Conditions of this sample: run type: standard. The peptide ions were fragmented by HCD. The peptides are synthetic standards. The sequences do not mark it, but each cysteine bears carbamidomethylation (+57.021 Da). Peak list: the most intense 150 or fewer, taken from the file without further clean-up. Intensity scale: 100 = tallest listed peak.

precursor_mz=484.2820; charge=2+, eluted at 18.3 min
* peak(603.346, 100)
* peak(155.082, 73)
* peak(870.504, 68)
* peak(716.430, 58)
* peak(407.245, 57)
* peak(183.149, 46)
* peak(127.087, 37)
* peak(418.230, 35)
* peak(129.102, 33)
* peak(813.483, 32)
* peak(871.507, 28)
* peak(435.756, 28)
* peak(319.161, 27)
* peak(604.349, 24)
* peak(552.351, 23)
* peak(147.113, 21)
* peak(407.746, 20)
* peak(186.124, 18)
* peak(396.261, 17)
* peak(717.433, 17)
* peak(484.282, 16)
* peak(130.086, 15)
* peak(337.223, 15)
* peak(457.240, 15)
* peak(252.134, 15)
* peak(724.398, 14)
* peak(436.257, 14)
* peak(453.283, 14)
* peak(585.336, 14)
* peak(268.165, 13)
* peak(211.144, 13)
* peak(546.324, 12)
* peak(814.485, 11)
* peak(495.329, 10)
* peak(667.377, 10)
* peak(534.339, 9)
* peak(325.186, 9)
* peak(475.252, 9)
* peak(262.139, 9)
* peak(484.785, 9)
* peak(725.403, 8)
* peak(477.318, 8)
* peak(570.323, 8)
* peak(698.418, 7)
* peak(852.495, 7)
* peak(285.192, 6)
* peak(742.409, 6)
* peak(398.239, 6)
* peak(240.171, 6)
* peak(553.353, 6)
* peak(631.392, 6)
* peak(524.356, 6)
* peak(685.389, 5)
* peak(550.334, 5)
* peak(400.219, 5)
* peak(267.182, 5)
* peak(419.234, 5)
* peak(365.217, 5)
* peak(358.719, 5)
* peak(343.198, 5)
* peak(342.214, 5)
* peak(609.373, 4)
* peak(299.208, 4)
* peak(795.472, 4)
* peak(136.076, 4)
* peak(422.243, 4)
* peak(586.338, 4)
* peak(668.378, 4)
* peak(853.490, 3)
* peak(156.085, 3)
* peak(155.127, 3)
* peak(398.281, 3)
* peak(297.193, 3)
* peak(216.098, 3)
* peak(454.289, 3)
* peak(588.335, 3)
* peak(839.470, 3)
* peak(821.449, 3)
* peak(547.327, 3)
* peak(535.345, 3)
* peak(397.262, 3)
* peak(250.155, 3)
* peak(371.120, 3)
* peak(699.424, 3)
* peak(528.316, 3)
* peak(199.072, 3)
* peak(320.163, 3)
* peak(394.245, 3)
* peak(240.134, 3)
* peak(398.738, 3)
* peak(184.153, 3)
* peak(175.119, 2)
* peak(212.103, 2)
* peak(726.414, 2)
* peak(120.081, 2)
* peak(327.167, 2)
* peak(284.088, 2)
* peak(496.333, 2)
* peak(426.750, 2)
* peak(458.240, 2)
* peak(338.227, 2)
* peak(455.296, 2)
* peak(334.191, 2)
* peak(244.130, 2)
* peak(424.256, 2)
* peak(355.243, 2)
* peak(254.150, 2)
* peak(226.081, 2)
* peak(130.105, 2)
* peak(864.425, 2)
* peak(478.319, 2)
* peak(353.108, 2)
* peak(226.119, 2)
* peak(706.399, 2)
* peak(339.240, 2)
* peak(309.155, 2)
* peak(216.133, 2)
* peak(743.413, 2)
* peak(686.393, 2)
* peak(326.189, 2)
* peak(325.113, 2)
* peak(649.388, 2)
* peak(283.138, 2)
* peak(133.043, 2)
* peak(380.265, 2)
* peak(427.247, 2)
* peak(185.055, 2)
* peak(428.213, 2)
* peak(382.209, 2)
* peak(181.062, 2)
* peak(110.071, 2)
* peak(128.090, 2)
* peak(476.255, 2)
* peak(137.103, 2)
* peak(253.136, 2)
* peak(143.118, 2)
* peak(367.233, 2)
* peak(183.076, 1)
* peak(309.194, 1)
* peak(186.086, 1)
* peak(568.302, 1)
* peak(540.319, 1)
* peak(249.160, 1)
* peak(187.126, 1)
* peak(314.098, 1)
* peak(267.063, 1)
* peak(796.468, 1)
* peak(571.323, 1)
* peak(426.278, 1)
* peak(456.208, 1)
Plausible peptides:
* PGPLGKVGDK | very strong
Monoisotopic mass: 966.5498 Da
Intensity explained: 80%
Cleavages seen: 9 of 9
Neutral mass: 966.549 Da
Peak annotations: 603.346 y(6); 155.082 b(2); 870.504 y(9); 716.430 y(7); 407.245 y(8)^2+; 183.149 int(PL-CO); 127.087 a(2); 418.230 y(4); 129.102 y(1)-H2O; 813.483 y(8); 871.507 y(9) iso1; 435.756 y(9)^2+; 319.161 y(3); 604.349 y(6) iso1; 552.351 int(PLGKVG); 147.113 y(1); 407.746 y(8)^2+ iso1; 186.124 int(GK); 396.261 int(PLGK); 717.433 y(7) iso1; 484.282 prec^2+; 130.086 y(1)-NH3; 337.223 a(4); 252.134 b(3); 436.257 y(9)^2+ iso1; 585.336 y(6)-H2O; 268.165 int(GPL); 211.144 int(PL); 546.324 y(5); 814.485 y(8) iso1; 495.329 int(PLGKV); 325.186 int(GPLG); 262.139 y(2); 484.785 prec^2+ iso1; 698.418 y(7)-H2O; 852.495 y(9)-H2O; 285.192 int(GKV); 398.239 y(8)-H2O^2+; 553.353 int(PLGKVG) iso1; 631.392 b(7)-H2O; 550.334 b(6); 400.219 y(4)-H2O; 419.234 y(4) iso1; 365.217 b(4); 358.719 y(7)^2+; 342.214 int(GKVG); 299.208 int(LGK); 795.472 y(8)-H2O; 422.243 b(5); 586.338 y(6)-H2O iso1; 156.085 b(2) iso1; 821.449 b(9); 547.327 y(5) iso1; 397.262 int(PLGK) iso1; 699.424 y(7)-H2O iso1; 528.316 y(5)-H2O; 320.163 y(3) iso1; 394.245 a(5); 398.738 y(8)-H2O^2+ iso1; 184.153 int(PL-CO) iso1; 496.333 int(PLGKV) iso1; 426.750 y(9)-H2O^2+; 338.227 a(4) iso1; 244.130 y(2)-H2O; 130.105 y(1)-H2O iso1; 326.189 int(GPLG) iso1; 128.090 a(2) iso1; 253.136 b(3) iso1; 187.126 int(GK) iso1; 796.468 y(8)-H2O iso1